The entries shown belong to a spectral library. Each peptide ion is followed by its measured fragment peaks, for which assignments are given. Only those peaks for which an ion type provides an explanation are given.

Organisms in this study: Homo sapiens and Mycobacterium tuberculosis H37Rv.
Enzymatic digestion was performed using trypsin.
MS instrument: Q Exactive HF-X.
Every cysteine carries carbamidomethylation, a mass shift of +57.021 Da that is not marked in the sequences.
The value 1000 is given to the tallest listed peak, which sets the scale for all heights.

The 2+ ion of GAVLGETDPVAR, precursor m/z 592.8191
• 957.501: 358 [y9]
• 844.416: 1000 [y8]
• 787.396: 151 [y7]
• 658.351: 174 [y6]
• 442.277: 737 [y4]
• 425.250: 59 [y4-NH3]
• 328.198: 130 [y3-NH3]
• 228.134: 684 [b3]
• 200.139: 90 [a3]
• 175.120: 212 [y1]
• 129.066: 82 [b2]
• 101.071: 122 [a2]
Reliability: very strong